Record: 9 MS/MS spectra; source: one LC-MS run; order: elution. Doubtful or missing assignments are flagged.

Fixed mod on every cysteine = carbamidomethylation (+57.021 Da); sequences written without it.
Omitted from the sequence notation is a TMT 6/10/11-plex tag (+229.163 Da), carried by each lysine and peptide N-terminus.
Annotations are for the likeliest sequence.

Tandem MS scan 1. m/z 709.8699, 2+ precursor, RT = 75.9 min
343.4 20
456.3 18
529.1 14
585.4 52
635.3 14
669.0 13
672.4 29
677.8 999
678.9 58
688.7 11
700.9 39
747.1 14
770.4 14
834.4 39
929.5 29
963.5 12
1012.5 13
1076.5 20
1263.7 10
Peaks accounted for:
ion	m/z
y7	834.4
y9 +LE	1076.5
b1 +L	343.4
b2 +L	456.3
b3 +E	585.4
b4 +S	672.4
b6 +PC	929.5
prec-H2O(2+)	700.9
Proposed sequence: LLESPCPM(+15.99)AR, probable, 90%
Modified residues: oxidation on M8
Error: -0.6 ppm
Explained intensity: 17%

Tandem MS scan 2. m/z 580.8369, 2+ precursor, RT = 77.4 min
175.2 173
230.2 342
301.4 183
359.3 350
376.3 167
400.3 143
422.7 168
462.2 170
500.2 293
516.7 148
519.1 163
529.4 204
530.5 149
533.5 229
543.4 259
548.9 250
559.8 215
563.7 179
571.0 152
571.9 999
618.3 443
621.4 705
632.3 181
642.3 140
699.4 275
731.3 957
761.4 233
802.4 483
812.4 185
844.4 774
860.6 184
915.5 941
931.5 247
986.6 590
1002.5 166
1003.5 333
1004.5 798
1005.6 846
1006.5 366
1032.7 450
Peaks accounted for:
ion	m/z
y1 +R	175.2
y5	543.4
y6 +V	642.3
y7 +C	802.4
b1 +E	359.3
b2 +C	519.1
b3 +V	618.3
b4 +L	731.3
b5 +L	844.4
b6 +A	915.5
b7 +A	986.6
prec-H2O(2+)	571.9
Proposed sequence: ECVLLAAR, secure, 99%
Modified residues: only the fixed ones
Error: +0.5 ppm
Explained intensity: 44%
Source protein: acetyl-CoA carboxytransferase (PAPYR_5624, A0ABQ8UHD7)

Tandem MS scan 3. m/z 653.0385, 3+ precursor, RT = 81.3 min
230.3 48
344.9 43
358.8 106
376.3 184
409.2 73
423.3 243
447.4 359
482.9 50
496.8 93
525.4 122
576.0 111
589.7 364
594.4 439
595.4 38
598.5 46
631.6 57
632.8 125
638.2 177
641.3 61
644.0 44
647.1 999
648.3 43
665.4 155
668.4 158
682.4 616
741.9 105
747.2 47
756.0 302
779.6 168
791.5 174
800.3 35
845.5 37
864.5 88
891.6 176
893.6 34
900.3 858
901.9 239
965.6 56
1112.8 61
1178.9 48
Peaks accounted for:
ion	m/z
y1 +K	376.3
y2 +A	447.4
y3 +F	594.4
y4 +A	665.4
y5 +N	779.6
y7 +GE	965.6
y8 +F	1112.8
b2(2+) +KE	358.8
b3 +E	845.5
b3(2+)	423.3
b4(2+) +F	496.8
b5(2+) +G	525.4
b6 +E	1178.9
b6(2+)	589.7
b8(2+) +NA	682.4
b9(2+) +F	756.0
b10(2+) +A	791.5
b7-H2O(2+) or b7-NH3(2+)	638.2
y3 iso1	595.4
Proposed sequence: KEEFGENAFAK, secure, 99%
Modified residues: only the fixed ones
Error: +0.6 ppm
Explained intensity: 52%
Source protein: Ion-transporting P-type ATPase (PAPYR_5948, A0ABQ8UIY2)

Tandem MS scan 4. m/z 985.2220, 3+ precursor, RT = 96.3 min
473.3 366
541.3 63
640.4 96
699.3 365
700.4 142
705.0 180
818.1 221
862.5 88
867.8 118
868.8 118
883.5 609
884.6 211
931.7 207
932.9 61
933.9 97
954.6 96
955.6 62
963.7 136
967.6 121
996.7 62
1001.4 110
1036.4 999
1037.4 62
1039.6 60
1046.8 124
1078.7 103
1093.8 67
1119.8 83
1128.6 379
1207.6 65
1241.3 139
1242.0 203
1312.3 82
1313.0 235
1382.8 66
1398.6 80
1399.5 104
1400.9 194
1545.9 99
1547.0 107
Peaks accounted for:
ion	m/z
y2 +PK	473.3
y4 +PE	699.3
y5 +Y	862.5
y6 +T	963.7
y11	1545.9
y14(2+) +APK	1036.4
y15(2+) +D	1093.8
y17(2+) +VQ	1207.6
y19(2+) +PL	1312.3
b3 +TPL	541.3
b4 +V	640.4
b6 +QD	883.5
b7 +A	954.6
b9(2+) +PK	705.0
b11(2+) +PE	818.1
b12(2+) +V	867.8
b13(2+) +Q	931.7
b15(2+) +ET	1046.8
b16(2+) +Y	1128.6
b18(2+) +PE	1241.3
y4 iso1	700.4
b6 iso1	884.6
b7 iso1	955.6
y11 iso1	1547.0
Proposed sequence: TPLVQDAPKPEVQETYPEPK, secure, 99%
Modified residues: only the fixed ones
Error: +0.8 ppm
Explained intensity: 74%
Source protein: NAD(P) transhydrogenase, mitochondrial (PAPYR_8461, B0F474)

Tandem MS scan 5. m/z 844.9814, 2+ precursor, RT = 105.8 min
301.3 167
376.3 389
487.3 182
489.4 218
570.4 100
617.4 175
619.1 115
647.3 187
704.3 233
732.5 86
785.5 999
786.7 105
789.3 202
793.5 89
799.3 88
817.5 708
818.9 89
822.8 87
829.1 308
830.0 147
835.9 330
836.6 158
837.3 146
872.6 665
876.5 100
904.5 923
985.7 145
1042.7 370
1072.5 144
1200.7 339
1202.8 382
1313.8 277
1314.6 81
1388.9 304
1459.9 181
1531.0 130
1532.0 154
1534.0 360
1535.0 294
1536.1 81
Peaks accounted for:
ion	m/z
y1 +K	376.3
y2 +I	489.4
y3 +Q	617.4
y5 +PA	785.5
y6 +S	872.6
y7 +L	985.7
y8 +G	1042.7
y9 +C	1202.8
y10 +W	1388.9
b1 +A	301.3
b2 +W	487.3
b3 +C	647.3
b4 +G	704.3
b5 +L	817.5
b6 +S	904.5
b8 +PA	1072.5
b9 +Q	1200.7
b10 +I	1313.8
prec-H2O(2+)	835.9
y5 iso1	786.7
Proposed sequence: AWCGLSPAQIK, secure, 99%
Modified residues: only the fixed ones
Error: -0.2 ppm
Explained intensity: 71%
Source protein: Uncharacterized protein (PAPYR_9435, A0ABQ8UAZ2)

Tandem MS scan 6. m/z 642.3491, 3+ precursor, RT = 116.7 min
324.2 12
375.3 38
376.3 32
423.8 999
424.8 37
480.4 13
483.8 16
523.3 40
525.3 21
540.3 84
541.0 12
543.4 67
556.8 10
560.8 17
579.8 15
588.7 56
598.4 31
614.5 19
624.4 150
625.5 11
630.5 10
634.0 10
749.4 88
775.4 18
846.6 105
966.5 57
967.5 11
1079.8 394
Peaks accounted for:
ion	m/z
y2 +FK	523.3
y4 +PE	749.4
y4(2+)	375.3
y5 +P	846.6
y5(2+)	423.8
b6	966.5
b7 +L	1079.8
b7(2+)	540.3
b8(2+) +P	588.7
b6 iso1	967.5
Proposed sequence: LYSEEDLPPEFK, probable, 90%
Modified residues: only the fixed ones
Error: +1.0 ppm
Explained intensity: 79%
Source protein: Cilia- and flagella-associated protein 20 (PAPYR_8917, A0ABQ8U9N9)

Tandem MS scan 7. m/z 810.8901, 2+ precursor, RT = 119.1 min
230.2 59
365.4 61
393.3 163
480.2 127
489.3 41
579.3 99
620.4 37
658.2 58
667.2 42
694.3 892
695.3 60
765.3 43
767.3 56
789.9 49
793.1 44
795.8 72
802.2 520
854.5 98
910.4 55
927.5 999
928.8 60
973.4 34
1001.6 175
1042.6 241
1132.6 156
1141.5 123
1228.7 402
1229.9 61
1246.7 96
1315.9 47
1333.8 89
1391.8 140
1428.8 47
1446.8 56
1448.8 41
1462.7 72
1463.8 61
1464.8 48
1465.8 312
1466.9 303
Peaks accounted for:
ion	m/z
y4	489.3
y5 +M	620.4
y6 +F	767.3
y7 +C	927.5
y8 +D	1042.6
y9 +V	1141.5
y10 +S	1228.7
b1 +Y	393.3
b2 +S	480.2
b3 +V	579.3
b4 +D	694.3
b5 +C	854.5
b6 +F	1001.6
b7 +M	1132.6
b8 +N	1246.7
b9 +S	1333.8
b10 +L	1446.8
y7-NH3	910.4
b10-H2O	1428.8
a1	365.4
a6	973.4
prec-H2O(2+)	802.2
b4 iso1	695.3
y10 iso1	1229.9
Proposed sequence: YSVDCFMNSLR, secure, 99%
Modified residues: only the fixed ones
Error: +1.1 ppm
Explained intensity: 76%
Source protein: Narbonolide/10-deoxymethynolide synthase PikA1 (PAPYR_8948, A0ABQ8U9J5)

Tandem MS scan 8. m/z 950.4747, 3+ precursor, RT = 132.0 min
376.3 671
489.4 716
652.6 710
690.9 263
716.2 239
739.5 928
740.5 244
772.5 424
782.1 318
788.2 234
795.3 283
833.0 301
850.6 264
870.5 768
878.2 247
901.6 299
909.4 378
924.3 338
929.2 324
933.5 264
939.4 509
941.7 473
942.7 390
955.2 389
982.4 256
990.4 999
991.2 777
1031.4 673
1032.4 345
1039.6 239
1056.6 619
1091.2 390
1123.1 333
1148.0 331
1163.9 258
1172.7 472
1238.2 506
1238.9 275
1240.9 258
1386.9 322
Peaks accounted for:
ion	m/z
y1 +K	376.3
y2 +L	489.4
y3 +Y	652.6
y4 +S	739.5
y5 +M	870.5
y6 +A	941.7
y16(2+)	1039.6
y20(2+)	1238.9
b6	772.5
b16(2+)	955.2
b17(2+) +A	990.4
y4 iso1	740.5
Proposed sequence: SGVSLVQMGDNMQANM(+15.99)AMSYLK, outside chance, 35%; or SGVSLVQMGDNM(+15.99)QANMAMSYLK, outside chance, 30%; or SGVSLVQM(+15.99)GDNMQANMAMSYLK, outside chance, 25%
The site of the modification is ambiguous.
Source protein: Polypyrimidine tract-binding protein 3 (PAPYR_406, A0ABQ8UZY9)

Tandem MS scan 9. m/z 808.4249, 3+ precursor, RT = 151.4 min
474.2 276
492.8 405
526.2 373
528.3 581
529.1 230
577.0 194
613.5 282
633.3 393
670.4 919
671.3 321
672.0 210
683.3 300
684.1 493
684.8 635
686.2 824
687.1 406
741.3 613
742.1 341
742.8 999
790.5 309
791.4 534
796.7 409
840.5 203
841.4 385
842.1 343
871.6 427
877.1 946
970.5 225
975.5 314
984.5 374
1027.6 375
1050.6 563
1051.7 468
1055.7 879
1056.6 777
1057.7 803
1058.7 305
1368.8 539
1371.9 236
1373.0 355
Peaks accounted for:
ion	m/z
y5	474.2
y9	970.5
y10 +G	1027.6
y13 +PLM	1368.8
y13(2+)	684.8
b7	871.6
b8 +L	984.5
b9 +A	1055.7
b10(2+) +P	577.0
b11(2+) +L	633.3
b17(2+)	975.5
Proposed sequence: VGTEVVGLAPLMGYDFANGAGR, probable, 90%
Modified residues: only the fixed ones
Error: +0.5 ppm
Explained intensity: 25%
Source protein: Uncharacterized protein (PAPYR_4590, A0ABQ8UPS3)

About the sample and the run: Species: Paratrimastix pyriformis. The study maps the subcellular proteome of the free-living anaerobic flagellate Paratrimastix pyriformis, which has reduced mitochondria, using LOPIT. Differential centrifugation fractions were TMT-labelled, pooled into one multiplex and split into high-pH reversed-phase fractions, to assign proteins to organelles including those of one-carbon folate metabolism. Recorded for this sample: material: cells; tmt channels: differential centrifugation subcellular fractions (LOPIT). The protease here was trypsin. MS/MS on Orbitrap Fusion, fragmentation by CID. MS2 resolution: low (0.5 m/z tolerance).